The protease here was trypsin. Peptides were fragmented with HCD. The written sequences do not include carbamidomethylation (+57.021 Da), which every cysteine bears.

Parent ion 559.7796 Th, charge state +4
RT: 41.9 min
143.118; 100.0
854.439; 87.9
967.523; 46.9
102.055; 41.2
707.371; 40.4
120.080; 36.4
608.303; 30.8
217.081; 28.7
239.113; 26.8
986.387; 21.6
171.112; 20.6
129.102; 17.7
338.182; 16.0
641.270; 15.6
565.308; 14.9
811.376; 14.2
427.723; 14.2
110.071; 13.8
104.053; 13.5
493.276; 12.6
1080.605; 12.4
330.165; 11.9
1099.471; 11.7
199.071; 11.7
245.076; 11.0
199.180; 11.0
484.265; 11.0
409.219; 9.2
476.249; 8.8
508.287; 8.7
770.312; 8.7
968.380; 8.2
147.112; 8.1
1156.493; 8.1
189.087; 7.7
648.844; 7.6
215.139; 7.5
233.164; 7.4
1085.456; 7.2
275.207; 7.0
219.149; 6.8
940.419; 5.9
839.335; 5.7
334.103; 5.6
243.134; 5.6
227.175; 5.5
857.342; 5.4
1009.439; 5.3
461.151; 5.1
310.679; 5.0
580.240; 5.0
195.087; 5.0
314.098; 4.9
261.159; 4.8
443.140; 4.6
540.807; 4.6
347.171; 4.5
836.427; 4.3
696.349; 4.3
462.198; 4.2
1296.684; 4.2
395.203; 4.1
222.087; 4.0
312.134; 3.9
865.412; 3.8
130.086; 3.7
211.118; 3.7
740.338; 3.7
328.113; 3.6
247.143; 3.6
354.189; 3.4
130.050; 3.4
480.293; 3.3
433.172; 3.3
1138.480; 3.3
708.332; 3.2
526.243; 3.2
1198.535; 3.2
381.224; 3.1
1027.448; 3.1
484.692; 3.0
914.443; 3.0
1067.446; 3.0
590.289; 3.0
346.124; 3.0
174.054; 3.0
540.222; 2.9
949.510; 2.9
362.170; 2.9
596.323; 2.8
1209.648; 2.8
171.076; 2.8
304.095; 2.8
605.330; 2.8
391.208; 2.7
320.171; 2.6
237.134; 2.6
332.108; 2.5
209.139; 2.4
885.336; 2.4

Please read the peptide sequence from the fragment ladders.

With m/z 559.7796 and charge 4+, the precursor has a neutral mass of 2235.089 Da.

The y series is read from the C-terminus and starts from water plus a proton (19.018):
y1 147.112: +128.094 = K
y2 275.207: +128.095 = K
y? 493.276: +218.069 = a gap, perhaps A + M(+15.99), or M + S
y? 608.303: +115.027 = D
y? 707.371: +99.068 = V
y? 854.439: +147.068 = F
y? 967.523: +113.084 = L/I
y? 1080.605: +113.082 = L/I
y? 1209.648: +129.043 = E
y? 1296.684: +87.036 = S
Last y ion to whole peptide (MH+): 939.41 = an open gap

The b ladder begins at 1.007 (a proton) and is read from the N-terminus:
b2 171.112: +170.105 = a gap, perhaps A + V, or G + L/I
b4 409.219: +238.107 = a gap, perhaps H + T
b5 508.287: +99.068 = V
b6 565.308: +57.021 = G
b7 696.349: +131.041 = M
b8 811.376: +115.027 = D
b9 940.419: +129.043 = E
b10 1027.448: +87.029 = S
b11 1156.493: +129.045 = E

The steps fix <gap 170.105><gap 238.107>VGMDESELLFVD<gap 218.069>KK, where a mass stands for residues that they leave open. Any L could be I.

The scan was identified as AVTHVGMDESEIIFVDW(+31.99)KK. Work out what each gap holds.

AV accounts for the 170.105 gap (calc. 170.106).
TH accounts for the 238.107 gap (calc. 238.107).
W(+31.99) accounts for the 218.069 gap (calc. 218.069).
Total: 2235.088 Da calculated, 2235.089 Da from the precursor.

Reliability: 0.90
Peak identities: a2+ 143.118 | y6+ 854.439 | y7+ 967.523 | E immonium 102.055 | y5+ 707.371 | F immonium 120.080 | y4+ 608.303 | int(ES) 217.081 | int(TH) 239.113 | b2+ 171.112 | y1-H2O+ 129.102 | int(VTH) 338.182 | b6+ 565.308 | b8+ 811.376 | y6++ 427.723 | H immonium 110.071 | M immonium 104.053 | y3+ 493.276 | y8+ 1080.605 | int(SEI) 330.165 | int(ES-H2O) 199.071 | int(DE) 245.076 | int(II-CO) 199.180 | y7++ 484.265 | b4+ 409.219 | y3-NH3+ 476.249 | b5+ 508.287 | y1+ 147.112 | b11+ 1156.493 | int(ES-CO) 189.087 | y10++ 648.844 | int(EI-CO) 215.139 | int(IF-CO) 233.164 | y2+ 275.207 | b9+ 940.419 | int(DW(+31.99)) 334.103 | int(EI) 243.134 | int(II) 227.175 | b10-H2O+ 1009.439 | int(DESE) 461.151 | int(FVDW(+31.99)) 580.240 | int(DES-H2O) 314.098 | int(IF) 261.159 | y8++ 540.807 | int(W(+31.99)K) 347.171 | y6-H2O+ 836.427 | b7+ 696.349 | int(DW(+31.99)K) 462.198 | y10+ 1296.684 | int(THVG) 395.203 | y1-NH3+ 130.086 | int(TH-CO) 211.118 | int(ESE-H2O) 328.113 | y3++ 247.143 | y5++ 354.189 | a5+ 480.293 | int(VDW(+31.99)) 433.172 | b11-H2O+ 1138.480 | a4+ 381.224 | b10+ 1027.448 | y15++ 914.443 | y4-H2O+ 590.289 | int(ESE) 346.124 | y7-H2O+ 949.510 | int(FVD) 362.170 | y9-H2O++ 596.323 | y9+ 1209.648 | int(GMD) 304.095 | y9++ 605.330 | b4-H2O+ 391.208 | int(VTH-H2O) 320.171 | int(HV) 237.134 | int(DES) 332.108 | int(HV-CO) 209.139